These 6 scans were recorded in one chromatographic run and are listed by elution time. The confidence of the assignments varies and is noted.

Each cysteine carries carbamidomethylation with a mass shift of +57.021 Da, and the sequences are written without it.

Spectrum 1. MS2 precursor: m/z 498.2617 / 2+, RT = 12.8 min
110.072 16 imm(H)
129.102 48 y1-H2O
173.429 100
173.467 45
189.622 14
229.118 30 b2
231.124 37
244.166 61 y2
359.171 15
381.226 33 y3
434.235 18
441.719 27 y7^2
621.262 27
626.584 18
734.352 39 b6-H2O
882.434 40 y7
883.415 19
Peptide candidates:
#1 LDEEKHPK 0.85

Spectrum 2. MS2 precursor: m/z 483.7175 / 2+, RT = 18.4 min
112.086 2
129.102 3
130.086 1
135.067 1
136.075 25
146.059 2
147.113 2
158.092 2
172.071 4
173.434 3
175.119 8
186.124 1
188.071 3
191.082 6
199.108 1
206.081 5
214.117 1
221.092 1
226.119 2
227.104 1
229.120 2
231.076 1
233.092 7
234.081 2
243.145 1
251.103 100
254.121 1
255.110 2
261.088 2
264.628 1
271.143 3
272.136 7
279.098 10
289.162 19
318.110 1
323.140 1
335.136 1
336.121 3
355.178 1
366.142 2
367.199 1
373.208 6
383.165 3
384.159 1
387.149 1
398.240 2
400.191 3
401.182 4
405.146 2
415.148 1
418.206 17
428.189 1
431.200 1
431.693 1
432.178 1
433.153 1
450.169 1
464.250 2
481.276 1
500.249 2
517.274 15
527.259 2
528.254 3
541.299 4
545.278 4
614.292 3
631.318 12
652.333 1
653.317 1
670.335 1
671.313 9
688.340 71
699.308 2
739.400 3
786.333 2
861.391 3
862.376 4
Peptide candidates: not identified

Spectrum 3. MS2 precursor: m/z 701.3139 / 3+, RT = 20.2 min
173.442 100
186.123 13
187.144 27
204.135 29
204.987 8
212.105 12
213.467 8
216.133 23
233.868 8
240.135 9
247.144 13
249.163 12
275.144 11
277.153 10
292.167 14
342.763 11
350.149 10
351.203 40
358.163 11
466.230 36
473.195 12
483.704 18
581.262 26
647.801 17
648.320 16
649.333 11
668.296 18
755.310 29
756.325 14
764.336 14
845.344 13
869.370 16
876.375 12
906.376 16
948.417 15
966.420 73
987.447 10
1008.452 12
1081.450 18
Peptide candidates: unknown

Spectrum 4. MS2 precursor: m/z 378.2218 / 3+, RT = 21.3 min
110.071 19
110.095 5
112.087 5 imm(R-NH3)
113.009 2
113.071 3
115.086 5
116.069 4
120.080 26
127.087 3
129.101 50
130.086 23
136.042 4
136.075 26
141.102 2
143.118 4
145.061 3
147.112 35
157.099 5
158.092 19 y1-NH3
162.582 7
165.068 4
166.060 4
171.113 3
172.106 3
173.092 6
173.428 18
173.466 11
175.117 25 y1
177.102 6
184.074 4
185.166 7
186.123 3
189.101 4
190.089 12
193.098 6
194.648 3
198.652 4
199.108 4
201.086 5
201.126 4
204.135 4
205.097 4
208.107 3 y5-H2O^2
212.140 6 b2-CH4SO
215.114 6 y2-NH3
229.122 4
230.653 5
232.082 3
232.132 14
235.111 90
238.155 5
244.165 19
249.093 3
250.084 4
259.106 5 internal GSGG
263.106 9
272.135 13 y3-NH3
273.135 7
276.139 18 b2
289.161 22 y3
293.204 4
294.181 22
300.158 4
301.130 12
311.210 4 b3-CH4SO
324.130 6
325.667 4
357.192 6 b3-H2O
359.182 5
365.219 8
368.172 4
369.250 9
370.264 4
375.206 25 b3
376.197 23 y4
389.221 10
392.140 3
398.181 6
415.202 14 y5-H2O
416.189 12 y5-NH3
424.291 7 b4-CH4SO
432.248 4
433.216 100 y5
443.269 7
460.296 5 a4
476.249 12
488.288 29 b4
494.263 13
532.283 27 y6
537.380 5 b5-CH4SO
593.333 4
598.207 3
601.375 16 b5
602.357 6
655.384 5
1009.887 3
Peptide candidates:
#1 M[Oxidation]KVLIVGSGGR 0.99

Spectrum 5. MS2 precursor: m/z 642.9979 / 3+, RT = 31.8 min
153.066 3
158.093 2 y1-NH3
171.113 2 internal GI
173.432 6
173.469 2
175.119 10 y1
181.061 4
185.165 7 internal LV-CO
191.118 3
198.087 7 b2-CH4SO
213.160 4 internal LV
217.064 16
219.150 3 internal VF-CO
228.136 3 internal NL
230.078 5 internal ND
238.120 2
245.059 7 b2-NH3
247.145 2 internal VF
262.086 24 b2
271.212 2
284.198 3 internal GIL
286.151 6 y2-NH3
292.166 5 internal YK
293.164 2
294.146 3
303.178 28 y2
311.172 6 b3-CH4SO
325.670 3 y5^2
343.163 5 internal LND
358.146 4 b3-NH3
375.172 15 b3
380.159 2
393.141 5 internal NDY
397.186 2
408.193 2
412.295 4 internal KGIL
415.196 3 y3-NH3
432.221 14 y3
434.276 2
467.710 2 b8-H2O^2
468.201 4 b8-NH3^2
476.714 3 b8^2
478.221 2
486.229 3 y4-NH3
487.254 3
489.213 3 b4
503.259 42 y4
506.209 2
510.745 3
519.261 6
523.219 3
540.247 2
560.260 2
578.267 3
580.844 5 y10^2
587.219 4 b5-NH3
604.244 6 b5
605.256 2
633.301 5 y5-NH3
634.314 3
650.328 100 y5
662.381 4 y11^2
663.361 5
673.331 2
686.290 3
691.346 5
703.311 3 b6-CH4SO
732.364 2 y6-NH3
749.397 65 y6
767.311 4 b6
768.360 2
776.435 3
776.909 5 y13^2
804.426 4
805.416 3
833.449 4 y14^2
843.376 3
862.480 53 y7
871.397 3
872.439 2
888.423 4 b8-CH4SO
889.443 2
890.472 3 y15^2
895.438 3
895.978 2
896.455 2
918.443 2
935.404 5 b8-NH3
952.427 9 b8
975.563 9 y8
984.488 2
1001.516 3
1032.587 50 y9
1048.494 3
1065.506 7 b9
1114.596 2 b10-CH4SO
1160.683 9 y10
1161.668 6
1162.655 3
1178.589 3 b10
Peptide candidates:
#1 M[Oxidation]NLNDYKGILVFAEQR 0.99

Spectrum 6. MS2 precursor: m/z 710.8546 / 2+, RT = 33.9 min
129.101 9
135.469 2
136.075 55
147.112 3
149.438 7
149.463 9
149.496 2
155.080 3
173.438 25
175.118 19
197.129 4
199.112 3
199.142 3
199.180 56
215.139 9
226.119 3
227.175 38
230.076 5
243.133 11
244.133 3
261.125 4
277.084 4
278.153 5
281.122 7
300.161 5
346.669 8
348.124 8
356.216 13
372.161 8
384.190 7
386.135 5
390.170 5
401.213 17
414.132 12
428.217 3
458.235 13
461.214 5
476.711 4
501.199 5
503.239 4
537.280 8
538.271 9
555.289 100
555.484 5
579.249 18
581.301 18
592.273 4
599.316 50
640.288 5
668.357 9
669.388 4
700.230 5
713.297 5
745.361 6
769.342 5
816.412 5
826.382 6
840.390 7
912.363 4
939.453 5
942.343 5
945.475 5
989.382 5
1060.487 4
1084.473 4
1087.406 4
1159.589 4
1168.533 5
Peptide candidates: unknown

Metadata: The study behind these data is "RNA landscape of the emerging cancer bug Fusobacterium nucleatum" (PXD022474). organism=Fusobacterium nucleatum subsp. nucleatum ATCC 23726. The digest was prepared with trypsin. Instrument = Orbitrap Fusion; fragmentation = HCD.